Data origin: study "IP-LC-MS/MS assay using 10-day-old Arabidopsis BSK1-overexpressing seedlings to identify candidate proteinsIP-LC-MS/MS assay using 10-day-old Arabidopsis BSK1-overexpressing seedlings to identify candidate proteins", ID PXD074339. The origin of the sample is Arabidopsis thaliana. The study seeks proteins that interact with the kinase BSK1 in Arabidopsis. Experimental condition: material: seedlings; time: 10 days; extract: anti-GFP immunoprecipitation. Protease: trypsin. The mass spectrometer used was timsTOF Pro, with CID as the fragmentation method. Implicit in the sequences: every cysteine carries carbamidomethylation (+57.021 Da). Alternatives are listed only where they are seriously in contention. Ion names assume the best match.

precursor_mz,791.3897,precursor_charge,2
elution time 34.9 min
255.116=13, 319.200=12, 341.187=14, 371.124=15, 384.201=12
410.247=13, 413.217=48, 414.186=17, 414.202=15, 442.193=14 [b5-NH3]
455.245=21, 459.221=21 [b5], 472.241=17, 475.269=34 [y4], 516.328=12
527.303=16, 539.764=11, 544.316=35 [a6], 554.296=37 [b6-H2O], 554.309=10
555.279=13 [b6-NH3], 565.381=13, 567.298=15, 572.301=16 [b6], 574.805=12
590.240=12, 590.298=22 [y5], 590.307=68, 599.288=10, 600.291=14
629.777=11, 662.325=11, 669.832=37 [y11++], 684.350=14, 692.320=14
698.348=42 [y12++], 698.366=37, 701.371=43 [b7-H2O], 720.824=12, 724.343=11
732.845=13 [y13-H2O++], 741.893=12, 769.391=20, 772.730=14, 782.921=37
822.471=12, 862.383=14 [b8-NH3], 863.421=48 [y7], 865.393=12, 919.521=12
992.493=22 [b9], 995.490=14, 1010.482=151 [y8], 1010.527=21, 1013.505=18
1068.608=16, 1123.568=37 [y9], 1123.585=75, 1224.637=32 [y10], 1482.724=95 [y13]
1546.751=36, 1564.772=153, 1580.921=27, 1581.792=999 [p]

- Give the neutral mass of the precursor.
  Applying (m/z − 1.00728) × 2 yields 1580.765 Da.

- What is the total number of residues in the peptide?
  It contains 14 residues.

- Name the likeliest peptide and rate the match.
  VSGNTIFCLDRDGK, probability 0.99

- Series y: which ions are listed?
  y4, y5, y7, y8, y9, y10, y11, y12 and y13.

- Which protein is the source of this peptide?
  Coatomer subunit alpha-1 (At1g62020, Q94A40), residues 575 to 588 (not unique: other genes encoding it, 5).